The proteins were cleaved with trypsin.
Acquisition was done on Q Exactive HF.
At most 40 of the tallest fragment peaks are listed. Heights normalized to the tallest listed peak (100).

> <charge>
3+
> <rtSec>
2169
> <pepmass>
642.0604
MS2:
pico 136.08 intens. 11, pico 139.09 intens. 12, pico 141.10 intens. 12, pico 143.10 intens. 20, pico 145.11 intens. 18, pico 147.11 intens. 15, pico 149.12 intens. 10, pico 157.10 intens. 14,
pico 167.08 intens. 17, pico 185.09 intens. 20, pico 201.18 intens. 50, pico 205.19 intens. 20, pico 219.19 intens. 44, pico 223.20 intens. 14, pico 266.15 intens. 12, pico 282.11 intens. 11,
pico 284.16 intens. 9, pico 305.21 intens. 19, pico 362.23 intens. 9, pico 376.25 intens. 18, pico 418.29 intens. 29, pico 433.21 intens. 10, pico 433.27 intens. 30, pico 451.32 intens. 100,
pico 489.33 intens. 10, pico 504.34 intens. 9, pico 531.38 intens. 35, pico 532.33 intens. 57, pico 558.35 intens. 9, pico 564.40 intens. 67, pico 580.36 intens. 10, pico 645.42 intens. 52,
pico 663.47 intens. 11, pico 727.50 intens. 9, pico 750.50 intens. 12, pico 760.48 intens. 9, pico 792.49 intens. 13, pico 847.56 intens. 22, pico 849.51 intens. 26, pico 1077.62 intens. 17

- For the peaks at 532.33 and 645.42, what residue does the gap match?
  Gap 113.09: leucine or isoleucine (L/I), residue mass 113.08.

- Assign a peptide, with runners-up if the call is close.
  [iTRAQ8plex]-GAVLFGLDPSVIK[iTRAQ8plex]
P(correct): 99%

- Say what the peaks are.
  {"int. PS-28": 157.10, "int. PS-18": 167.08, "int. PS": 185.09, "int. PSV-18": 266.15, "int. PSV": 284.16, "cleaved tag": 305.21, "b1": 362.23, "int. FGLD": 433.21, "b2": 433.27, "y1": 451.32, "a3": 504.34, "b3": 532.33, "y2": 564.40, "b4": 645.42, "y3": 663.47, "y4": 750.50, "b5": 792.49, "y5": 847.56, "b6": 849.51, "b8": 1077.62}

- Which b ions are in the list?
  b1, b2, b3, b4, b5, b6 and b8.

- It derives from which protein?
  Heat shock 70 kDa protein 12A (A0A3Q1GLU8), residues 515 to 527; it is shared, with other genes numbering 1.

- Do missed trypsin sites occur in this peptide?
  No missed cleavages.

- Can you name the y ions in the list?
  y1, y2, y3, y4 and y5.